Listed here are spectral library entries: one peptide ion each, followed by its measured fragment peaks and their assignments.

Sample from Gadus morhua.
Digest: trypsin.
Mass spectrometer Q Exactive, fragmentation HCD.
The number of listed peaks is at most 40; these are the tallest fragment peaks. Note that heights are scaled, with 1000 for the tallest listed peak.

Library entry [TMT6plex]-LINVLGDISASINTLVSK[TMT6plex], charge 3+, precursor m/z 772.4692
x=120.081, intensity=554
x=125.223, intensity=354
x=125.225, intensity=195
x=125.233, intensity=230
x=125.240, intensity=186
x=125.242, intensity=626
x=125.245, intensity=323
x=125.253, intensity=306
x=125.261, intensity=265
x=125.273, intensity=195
x=125.279, intensity=233
x=125.282, intensity=780
x=125.290, intensity=211
x=125.300, intensity=543
x=125.321, intensity=223
x=136.076, intensity=332
x=155.070, intensity=227
x=184.073, intensity=328
x=198.122, intensity=585
x=230.170, intensity=975, assignment=cleaved tag
x=248.181, intensity=546
x=376.275, intensity=1000, assignment=y1
x=394.139, intensity=298
x=422.134, intensity=290
x=433.297, intensity=508
x=463.307, intensity=993, assignment=y2
x=500.902, intensity=250
x=501.057, intensity=424
x=501.200, intensity=241
x=532.365, intensity=208
x=562.376, intensity=753, assignment=y3
x=570.381, intensity=365, assignment=b3
x=591.365, intensity=198
x=669.449, intensity=651, assignment=b4
x=675.459, intensity=213, assignment=y4
x=782.533, intensity=432, assignment=b5
x=890.548, intensity=280, assignment=y6
x=954.581, intensity=990, assignment=b7
x=1333.355, intensity=290
x=2004.202, intensity=417
Chance of being right: 0.99

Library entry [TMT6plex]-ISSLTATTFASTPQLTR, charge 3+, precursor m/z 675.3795
x=110.072, intensity=304
x=120.081, intensity=952, assignment=imm. F
x=136.076, intensity=286
x=175.119, intensity=276, assignment=y1
x=185.092, intensity=275
x=221.129, intensity=144
x=226.119, intensity=249, assignment=internal PQ
x=230.170, intensity=635, assignment=cleaved tag
x=248.181, intensity=1000
x=256.129, intensity=121
x=298.119, intensity=122
x=339.203, intensity=124, assignment=internal PQL
x=343.254, intensity=187, assignment=b1
x=357.223, intensity=303
x=366.229, intensity=157
x=376.276, intensity=361
x=392.742, intensity=206
x=430.286, intensity=126, assignment=b2
x=473.329, intensity=131
x=484.784, intensity=216
x=485.329, intensity=157
x=493.790, intensity=196
x=517.319, intensity=464, assignment=b3
x=556.366, intensity=144
x=565.347, intensity=208
x=597.335, intensity=162, assignment=y5-NH3
x=602.408, intensity=133, assignment=a4
x=614.362, intensity=853, assignment=y5
x=630.403, intensity=702, assignment=b4
x=713.440, intensity=529, assignment=b5-H2O
x=715.411, intensity=226, assignment=y6
x=731.451, intensity=765, assignment=b5
x=784.476, intensity=185, assignment=b6-H2O
x=802.442, intensity=894, assignment=y7
x=802.487, intensity=437, assignment=b6
x=873.480, intensity=792, assignment=y8
x=885.525, intensity=250, assignment=b7-H2O
x=903.536, intensity=147, assignment=b7
x=986.574, intensity=288, assignment=b8-H2O
x=1020.548, intensity=398, assignment=y9
Chance of being right: 0.99